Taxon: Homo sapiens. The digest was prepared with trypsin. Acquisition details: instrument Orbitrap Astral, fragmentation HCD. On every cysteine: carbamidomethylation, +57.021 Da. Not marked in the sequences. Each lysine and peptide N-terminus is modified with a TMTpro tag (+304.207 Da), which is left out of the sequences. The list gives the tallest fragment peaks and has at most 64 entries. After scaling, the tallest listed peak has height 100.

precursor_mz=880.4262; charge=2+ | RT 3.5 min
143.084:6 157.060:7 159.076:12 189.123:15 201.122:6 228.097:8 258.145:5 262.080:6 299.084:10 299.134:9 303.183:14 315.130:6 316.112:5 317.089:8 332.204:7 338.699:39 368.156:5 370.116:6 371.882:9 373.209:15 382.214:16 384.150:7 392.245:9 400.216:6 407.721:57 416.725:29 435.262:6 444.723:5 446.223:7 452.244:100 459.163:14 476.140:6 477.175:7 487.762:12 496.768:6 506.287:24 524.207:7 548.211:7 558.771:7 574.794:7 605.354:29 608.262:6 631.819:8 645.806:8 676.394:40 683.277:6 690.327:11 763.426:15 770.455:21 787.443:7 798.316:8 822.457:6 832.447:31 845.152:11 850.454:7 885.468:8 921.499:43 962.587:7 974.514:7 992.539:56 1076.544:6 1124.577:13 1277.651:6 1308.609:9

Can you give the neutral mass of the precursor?
Subtract 1.00728 from the m/z and multiply the result by 2: 1758.838 Da.

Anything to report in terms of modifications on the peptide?
No, none.

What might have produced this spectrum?
SNVASSAACSSASSLG, probability 99%

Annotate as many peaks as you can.
189.123: y(2), 392.245: b(1), 506.287: b(2), 605.354: b(3), 676.394: b(4), 763.426: b(5), 850.454: b(6), 921.499: b(7), 992.539: b(8), 258.145: y(3)-H2O, 832.447: b(6)-H2O, 974.514: b(8)-H2O, 1308.609: b(11)-H2O, 822.457: a(6)

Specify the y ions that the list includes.
y2.